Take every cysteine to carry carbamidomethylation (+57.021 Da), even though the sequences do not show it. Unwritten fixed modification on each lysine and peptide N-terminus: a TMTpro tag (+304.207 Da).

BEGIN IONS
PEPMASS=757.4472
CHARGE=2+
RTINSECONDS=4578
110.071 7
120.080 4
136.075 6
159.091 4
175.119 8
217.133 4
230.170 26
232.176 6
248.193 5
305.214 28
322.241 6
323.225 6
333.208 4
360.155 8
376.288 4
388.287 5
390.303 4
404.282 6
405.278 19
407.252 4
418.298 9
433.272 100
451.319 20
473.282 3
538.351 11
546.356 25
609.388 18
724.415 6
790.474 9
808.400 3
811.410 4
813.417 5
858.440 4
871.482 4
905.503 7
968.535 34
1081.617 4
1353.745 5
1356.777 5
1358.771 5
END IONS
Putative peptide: QIPFDASK
Chance of being right: 99%
Other possibilities: none in contention
Formula: C57[13C]14H114N12[15N]4O19 | Theoretical neutral mass: 1512.8797 Da | Intensity explained: 67% | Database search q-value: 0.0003 | Species: Mus musculus | Measured neutral mass: 1512.880 Da
Peak annotations: y1 451.319, y2 538.351, y3 609.388, y4 724.415, y5 871.482, y6 968.535, y7 1081.617, b1 433.272, b2 546.356, b4 790.474, b5 905.503, a1 405.278, internal PFD 360.155, imm. F 120.080, intact tag 305.214

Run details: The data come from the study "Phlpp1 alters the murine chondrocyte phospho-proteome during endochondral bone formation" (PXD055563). Species sampled: Mus musculus. Sample conditions: material: chondrocytes; extract: total protein (unenriched); fraction: 10. Enzymatic digestion was performed using trypsin. Note that the instrument was Orbitrap Fusion Lumos.